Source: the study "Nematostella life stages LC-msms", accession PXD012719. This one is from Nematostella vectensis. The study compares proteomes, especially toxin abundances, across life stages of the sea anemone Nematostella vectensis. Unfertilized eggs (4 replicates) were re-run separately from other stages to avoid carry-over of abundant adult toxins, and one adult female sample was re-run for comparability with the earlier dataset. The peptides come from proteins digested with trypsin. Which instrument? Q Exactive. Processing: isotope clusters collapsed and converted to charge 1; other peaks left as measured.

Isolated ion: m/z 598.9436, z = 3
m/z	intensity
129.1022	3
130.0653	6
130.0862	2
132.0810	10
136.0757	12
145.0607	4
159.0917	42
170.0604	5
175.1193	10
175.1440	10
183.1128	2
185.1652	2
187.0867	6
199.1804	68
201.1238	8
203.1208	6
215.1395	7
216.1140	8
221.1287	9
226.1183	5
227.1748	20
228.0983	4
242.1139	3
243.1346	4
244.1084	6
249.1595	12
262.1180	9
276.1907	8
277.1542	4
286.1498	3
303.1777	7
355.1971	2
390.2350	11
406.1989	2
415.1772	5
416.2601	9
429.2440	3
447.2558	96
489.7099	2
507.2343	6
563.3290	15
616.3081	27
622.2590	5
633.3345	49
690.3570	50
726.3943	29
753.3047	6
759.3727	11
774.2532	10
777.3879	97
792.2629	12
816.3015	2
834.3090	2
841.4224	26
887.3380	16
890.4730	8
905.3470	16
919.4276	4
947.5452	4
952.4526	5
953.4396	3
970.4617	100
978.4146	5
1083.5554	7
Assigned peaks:
175.1193: y1
507.2343: y5
622.2590: y6
753.3047: y7
978.4146: y9
489.7099: y9^2
Top candidate: IFQAEDIPQMDSGMGR (strong, 90%)
Modified residues: none
Molecular formula: C75H119N21O26S2
Theoretical neutral mass: 1793.8077 Da
Matched intensity: 4%
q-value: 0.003
From protein: C2 domain-containing protein (NEMVEDRAFT_v1g98802, A7RZG6)
Organism: Nematostella vectensis
Stretches of unproven order: I1-I7, P8-Q9, S12-G15